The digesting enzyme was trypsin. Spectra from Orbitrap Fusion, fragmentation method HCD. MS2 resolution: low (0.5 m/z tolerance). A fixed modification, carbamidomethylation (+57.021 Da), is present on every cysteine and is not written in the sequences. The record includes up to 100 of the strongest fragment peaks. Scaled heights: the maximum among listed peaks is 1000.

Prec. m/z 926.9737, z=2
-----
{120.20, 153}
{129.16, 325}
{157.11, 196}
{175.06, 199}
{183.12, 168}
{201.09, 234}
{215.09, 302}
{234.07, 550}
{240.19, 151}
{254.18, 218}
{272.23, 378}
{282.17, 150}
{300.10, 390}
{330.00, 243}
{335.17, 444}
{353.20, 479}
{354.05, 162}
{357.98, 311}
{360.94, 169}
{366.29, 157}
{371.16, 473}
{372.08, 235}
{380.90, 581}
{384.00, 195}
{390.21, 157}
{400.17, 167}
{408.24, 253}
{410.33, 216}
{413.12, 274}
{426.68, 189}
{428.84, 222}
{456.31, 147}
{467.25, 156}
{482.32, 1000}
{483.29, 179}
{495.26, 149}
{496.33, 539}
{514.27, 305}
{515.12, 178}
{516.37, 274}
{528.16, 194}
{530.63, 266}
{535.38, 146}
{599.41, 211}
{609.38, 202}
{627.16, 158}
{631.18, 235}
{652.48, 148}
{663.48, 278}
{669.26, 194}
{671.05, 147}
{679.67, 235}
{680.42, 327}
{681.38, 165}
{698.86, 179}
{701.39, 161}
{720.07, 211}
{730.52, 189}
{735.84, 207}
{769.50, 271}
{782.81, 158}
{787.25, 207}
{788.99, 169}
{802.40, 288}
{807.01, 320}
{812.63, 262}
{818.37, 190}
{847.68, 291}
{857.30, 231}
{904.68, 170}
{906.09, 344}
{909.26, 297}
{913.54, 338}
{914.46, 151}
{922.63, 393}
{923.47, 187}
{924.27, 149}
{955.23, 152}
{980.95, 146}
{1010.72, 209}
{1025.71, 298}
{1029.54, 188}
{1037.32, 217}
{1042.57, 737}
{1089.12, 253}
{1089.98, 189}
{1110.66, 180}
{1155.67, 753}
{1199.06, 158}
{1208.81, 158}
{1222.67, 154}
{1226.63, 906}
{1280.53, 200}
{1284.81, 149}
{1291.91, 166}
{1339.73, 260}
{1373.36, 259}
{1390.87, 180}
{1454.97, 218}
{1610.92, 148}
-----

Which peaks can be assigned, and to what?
[(234.07, "y2"), (335.17, "y3"), (482.32, "y4"), (652.48, "y6"), (913.54, "y8"), (1042.57, "y9"), (1155.67, "y10"), (1226.63, "y11"), (1339.73, "y12"), (1610.92, "y15"), (300.10, "b3"), (514.27, "b5"), (627.16, "b6"), (129.16, "y1-H2O"), (282.17, "b3-H2O"), (496.33, "b5-H2O"), (609.38, "b6-H2O"), (680.42, "b7-H2O"), (215.09, "a2"), (272.23, "a3"), (371.16, "a4"), (599.41, "a6"), (120.20, "immonium F"), (483.29, "y4 isotope"), (681.38, "b7-H2O isotope"), (914.46, "y8 isotope")]

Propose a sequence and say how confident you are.
1. ELGVDIALECTGIFTSK (confident)